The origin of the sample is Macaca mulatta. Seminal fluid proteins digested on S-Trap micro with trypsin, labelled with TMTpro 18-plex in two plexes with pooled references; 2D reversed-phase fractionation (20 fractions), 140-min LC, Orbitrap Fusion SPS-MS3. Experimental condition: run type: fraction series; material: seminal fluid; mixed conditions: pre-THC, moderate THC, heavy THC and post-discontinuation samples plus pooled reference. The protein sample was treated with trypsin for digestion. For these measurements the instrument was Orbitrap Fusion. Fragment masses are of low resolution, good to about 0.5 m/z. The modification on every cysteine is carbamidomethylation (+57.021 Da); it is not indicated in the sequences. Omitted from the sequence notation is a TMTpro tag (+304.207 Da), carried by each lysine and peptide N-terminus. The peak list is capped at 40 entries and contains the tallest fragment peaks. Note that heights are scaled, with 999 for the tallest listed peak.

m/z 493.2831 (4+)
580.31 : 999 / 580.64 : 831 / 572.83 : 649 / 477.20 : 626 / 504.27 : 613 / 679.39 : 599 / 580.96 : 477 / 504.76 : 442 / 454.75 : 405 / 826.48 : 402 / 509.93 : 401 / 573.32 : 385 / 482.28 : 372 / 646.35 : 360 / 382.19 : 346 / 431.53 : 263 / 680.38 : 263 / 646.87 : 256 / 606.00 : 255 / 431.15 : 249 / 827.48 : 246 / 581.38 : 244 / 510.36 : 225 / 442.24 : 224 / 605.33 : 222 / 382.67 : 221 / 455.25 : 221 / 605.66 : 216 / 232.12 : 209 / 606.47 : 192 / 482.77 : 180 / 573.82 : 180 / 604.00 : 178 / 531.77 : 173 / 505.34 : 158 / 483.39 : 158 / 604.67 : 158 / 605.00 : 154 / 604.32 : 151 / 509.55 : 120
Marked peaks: 580.31 b3, 580.64 b10³⁺, 572.83 y7²⁺, 504.27 y6²⁺, 679.39 b4, 454.75 y5²⁺, 826.48 b5, 482.28 b6²⁺, 646.35 y8²⁺, 431.53 y8³⁺, 680.38 b4+i, 827.48 b5+i, 232.12 y2, 531.77 b7²⁺
Possible peptides:
1) FAGVFHVEKN[+0.9840]GR, probability 0.95
PTMs: deamidation on N10
Molecular formula: C78[13C]14H142N20[15N]4O23
Monoisotopic mass: 1969.1031 Da
Precursor error: +0.1 ppm
Share of listed intensity explained: 49%
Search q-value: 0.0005
Species: Macaca mulatta
Order taken from the database: F1-G3, E8-N10, G11-R12